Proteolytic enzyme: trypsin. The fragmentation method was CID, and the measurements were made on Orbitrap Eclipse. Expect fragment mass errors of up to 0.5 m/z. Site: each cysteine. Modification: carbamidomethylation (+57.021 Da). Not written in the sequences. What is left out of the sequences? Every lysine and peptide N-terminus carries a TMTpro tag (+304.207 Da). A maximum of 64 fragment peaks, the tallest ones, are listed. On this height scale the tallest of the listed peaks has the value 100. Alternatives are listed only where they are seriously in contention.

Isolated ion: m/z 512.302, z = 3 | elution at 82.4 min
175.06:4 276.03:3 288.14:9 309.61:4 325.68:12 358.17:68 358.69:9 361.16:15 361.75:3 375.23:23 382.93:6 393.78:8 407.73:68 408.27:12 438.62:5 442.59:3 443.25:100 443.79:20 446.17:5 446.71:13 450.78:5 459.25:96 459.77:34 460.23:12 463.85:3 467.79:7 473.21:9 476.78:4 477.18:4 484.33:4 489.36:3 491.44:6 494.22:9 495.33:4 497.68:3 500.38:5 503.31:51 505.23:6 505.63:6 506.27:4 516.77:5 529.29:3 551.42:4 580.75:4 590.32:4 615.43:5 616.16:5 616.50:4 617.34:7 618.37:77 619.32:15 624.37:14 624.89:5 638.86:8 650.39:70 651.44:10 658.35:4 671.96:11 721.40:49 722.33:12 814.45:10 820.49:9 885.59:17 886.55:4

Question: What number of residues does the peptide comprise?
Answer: Residue count: 11.

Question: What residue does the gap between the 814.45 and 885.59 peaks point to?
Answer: The peaks are 71.14 apart, matching alanine (A) with residue mass 71.04.

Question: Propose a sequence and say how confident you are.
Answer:
1. AELPVAFQSLR (0.99)

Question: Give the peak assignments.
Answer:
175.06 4 y_1
276.03 3 ?
288.14 9 y_2
309.61 4 ?
325.68 12 y_5(2+)
358.17 68 y_3-17 or b_4(2+)
358.69 9 ?
361.16 15 y_6(2+)
361.75 3 ?
375.23 23 y_3
382.93 6 ?
393.78 8 ?
407.73 68 b_5(2+)
408.27 12 ?
438.62 5 ?
442.59 3 ?
443.25 100 b_6(2+)
443.79 20 ?
446.17 5 ?
446.71 13 ?
450.78 5 ?
459.25 96 y_8(2+)
459.77 34 ?
460.23 12 ?
463.85 3 ?
467.79 7 ?
473.21 9 ?
476.78 4 ?
477.18 4 ?
484.33 4 ?
489.36 3 ?
491.44 6 ?
494.22 9 ?
495.33 4 ?
497.68 3 ?
500.38 5 ?
503.31 51 y_4
505.23 6 b_2
505.63 6 ?
506.27 4 ?
516.77 5 b_7(2+)
529.29 3 ?
551.42 4 ?
580.75 4 ?
590.32 4 a_3
615.43 5 ?
616.16 5 ?
616.50 4 ?
617.34 7 ?
618.37 77 b_3
619.32 15 b_3+i
624.37 14 b_9(2+)
624.89 5 ?
638.86 8 ?
650.39 70 y_5
651.44 10 y_5+i
658.35 4 ?
671.96 11 b_10-18(2+)
721.40 49 y_6
722.33 12 y_6+i
814.45 10 b_5
820.49 9 y_7
885.59 17 b_6
886.55 4 b_6+i

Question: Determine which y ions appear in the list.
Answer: y1, y2, y3, y4, y5, y6, y7 and y8.

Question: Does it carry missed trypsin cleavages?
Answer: No.